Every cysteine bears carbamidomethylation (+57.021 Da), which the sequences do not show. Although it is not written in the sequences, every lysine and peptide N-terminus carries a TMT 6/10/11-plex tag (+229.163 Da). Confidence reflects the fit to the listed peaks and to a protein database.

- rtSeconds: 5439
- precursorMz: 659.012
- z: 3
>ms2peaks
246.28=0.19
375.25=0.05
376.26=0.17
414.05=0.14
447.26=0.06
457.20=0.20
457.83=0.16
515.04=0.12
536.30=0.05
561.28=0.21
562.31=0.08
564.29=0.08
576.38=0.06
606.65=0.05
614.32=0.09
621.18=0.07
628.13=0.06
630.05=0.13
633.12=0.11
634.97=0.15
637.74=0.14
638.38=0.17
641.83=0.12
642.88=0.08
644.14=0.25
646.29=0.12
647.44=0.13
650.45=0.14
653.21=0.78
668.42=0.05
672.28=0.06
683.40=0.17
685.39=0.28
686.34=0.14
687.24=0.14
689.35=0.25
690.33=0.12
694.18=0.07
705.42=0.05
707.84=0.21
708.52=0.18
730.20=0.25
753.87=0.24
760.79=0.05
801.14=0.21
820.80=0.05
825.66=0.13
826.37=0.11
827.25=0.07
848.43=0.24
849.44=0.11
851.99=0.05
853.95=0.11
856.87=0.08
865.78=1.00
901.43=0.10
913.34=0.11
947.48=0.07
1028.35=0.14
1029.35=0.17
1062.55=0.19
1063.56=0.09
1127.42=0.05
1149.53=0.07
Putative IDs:
  LLSAAYVDSHQWEAR, secure
Modified residues: only the fixed ones; Theoretical neutral mass: 1974.0162 Da; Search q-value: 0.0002; From protein: Small ribosomal subunit protein mS27 (Mrps27, Q8BK72); Termini: one end was not made by the enzyme
Assignments: 375.25 is y3; 457.20 is y7^2; 561.28 is y4; 562.31 is y4 13C; 564.29 is y9^2; 614.32 is b4; 634.97 is b10-18^2; 644.14 is b10^2; 646.29 is y10^2; 653.21 is parent-18^3; 685.39 is b5; 686.34 is b5 13C; 689.35 is y5; 690.33 is y5 13C; 707.84 is b11^2 or y12-18^2; 760.79 is y13^2; 801.14 is b12^2; 826.37 is y6; 827.25 is y6 13C; 848.43 is b6; 849.44 is b6 13C; 865.78 is b13^2; 901.43 is b14^2; 913.34 is y7; 947.48 is b7; 1028.35 is y8; 1062.55 is b8; 1063.56 is b8 13C; 1127.42 is y9; 1149.53 is b9

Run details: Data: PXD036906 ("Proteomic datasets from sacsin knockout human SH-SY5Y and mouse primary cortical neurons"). The biological material was derived from Mus musculus. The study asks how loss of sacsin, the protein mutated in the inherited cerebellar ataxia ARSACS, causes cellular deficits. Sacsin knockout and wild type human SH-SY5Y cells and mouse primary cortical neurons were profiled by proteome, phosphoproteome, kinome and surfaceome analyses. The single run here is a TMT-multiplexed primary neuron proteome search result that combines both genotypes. The proteins underwent trypsin digestion. Precursors were fragmented using CID. MS2 resolution: low (0.5 m/z tolerance).